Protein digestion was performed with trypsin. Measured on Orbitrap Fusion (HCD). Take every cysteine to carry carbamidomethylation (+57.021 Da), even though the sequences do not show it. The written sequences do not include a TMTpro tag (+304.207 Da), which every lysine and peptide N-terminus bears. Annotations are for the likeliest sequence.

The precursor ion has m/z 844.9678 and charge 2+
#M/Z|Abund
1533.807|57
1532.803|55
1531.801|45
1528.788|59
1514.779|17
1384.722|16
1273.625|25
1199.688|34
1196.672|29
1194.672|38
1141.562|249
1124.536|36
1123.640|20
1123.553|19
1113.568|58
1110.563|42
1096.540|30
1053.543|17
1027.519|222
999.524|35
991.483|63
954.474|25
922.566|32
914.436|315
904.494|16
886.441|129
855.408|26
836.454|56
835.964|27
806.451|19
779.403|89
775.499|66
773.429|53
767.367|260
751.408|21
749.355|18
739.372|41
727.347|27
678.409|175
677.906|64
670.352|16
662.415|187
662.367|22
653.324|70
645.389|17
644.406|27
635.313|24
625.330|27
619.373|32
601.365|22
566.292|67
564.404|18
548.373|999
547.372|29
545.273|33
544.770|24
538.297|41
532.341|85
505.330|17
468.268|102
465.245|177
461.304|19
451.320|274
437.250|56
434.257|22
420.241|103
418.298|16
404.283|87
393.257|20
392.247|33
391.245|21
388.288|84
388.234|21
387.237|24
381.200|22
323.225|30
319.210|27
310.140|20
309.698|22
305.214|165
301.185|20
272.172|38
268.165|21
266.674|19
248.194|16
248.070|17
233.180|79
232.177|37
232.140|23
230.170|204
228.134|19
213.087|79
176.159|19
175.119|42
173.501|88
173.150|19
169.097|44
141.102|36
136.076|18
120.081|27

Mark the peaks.
451.320 -> y1, 548.373 -> y2, 662.415 -> y3, 775.499 -> y4, 922.566 -> y5, 1123.640 -> y7, 465.245 -> b1, 566.292 -> b2, 653.324 -> b3, 767.367 -> b4, 914.436 -> b5, 1027.519 -> b6, 1141.562 -> b7, 644.406 -> y3-H2O, 645.389 -> y3-NH3, 635.313 -> b3-H2O, 749.355 -> b4-H2O, 1123.553 -> b7-H2O, 1124.536 -> b7-NH3, 437.250 -> a1, 538.297 -> a2, 625.330 -> a3, 739.372 -> a4, 886.441 -> a5, 999.524 -> a6, 1113.568 -> a7, 835.964 -> p-H2O++, 836.454 -> p-NH3++, 228.134 -> int LN, 120.081 -> F immonium, 305.214 -> whole tag

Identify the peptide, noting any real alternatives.
CTSNFLNPK
Confidence in the match: almost certain, 99%
Likely co-fragmented peptide: VQSCPDPAVYGVVQSGDHVGR, charge 3, m/z 844.43; its peaks: 175.119 -> y1, 232.140 -> y2, 468.268 -> y4, 532.341 -> b2, 619.373 -> b3, 727.347 -> y7, 779.403 -> b4, 855.408 -> y8, 954.474 -> y9, 991.483 -> b6, 1053.543 -> y10, 1110.563 -> y11, 1273.625 -> y12